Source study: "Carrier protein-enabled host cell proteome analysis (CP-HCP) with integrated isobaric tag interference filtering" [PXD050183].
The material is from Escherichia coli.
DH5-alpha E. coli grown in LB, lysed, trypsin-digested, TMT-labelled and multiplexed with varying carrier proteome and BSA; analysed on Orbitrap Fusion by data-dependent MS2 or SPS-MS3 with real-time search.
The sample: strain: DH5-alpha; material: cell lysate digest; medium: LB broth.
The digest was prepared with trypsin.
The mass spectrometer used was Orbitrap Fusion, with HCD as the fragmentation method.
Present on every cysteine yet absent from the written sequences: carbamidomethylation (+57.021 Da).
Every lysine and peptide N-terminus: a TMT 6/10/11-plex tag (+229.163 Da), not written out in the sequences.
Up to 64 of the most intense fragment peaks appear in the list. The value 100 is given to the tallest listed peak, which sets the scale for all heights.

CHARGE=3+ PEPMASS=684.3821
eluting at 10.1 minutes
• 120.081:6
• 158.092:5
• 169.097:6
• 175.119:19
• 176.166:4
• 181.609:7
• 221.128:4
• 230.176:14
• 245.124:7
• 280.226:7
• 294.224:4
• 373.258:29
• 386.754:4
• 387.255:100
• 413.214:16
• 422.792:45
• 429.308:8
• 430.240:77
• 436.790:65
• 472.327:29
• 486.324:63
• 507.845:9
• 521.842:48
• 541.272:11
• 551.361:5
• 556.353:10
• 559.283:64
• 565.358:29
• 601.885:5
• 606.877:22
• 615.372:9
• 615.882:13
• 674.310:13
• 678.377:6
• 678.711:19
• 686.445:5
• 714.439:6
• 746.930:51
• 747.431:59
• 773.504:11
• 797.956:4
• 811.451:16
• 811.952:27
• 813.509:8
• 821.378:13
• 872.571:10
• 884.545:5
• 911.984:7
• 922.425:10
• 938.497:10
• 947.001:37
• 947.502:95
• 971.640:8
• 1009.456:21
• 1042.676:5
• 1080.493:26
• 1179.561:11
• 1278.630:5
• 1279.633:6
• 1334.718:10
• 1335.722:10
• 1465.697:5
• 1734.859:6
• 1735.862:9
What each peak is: {"175.12": "y(1) +R", "430.24": "y(4) +PAS", "559.28": "y(5) +E", "674.31": "y(6) +D", "821.38": "y(7) +F", "922.43": "y(8) +T", "1009.46": "y(9) +S", "1080.49": "y(10) +A", "1179.56": "y(11) +V", "1278.63": "y(12) +V", "294.22": "b(1)(2+) +K", "773.50": "b(3) +GE", "387.26": "b(3)(2+)", "872.57": "b(4) +V", "436.79": "b(4)(2+)", "971.64": "b(5) +V", "486.32": "b(5)(2+)", "1042.68": "b(6) +A", "521.84": "b(6)(2+)", "565.36": "b(7)(2+) +S", "615.88": "b(8)(2+) +T", "746.93": "b(10)(2+) +FD", "811.45": "b(11)(2+) +E", "158.09": "y(1)-NH3", "245.12": "y(2)-NH3", "413.21": "y(4)-NH3", "541.27": "y(5)-H2O", "556.35": "b(7)-H2O(2+)", "606.88": "b(8)-H2O(2+)", "678.38": "parent-H2O(3+)", "678.71": "parent-NH3(3+)", "169.10": "int PA", "120.08": "Imm-F", "747.43": "b(10)(2+) 13C", "811.95": "b(11)(2+) 13C", "1279.63": "y(12) 13C"}
Assignment: KGEVVASTFDEPASR (prob. 99%)
Theoretical neutral mass: 2050.1101 Da
Precursor error: +7.0 ppm
Bond coverage: 11 of 14
Organism: Escherichia coli
Precursor neutral mass: 2050.124 Da
Cleavage: one end was not made by the enzyme
Order taken from the database: G2-E3, P12-S14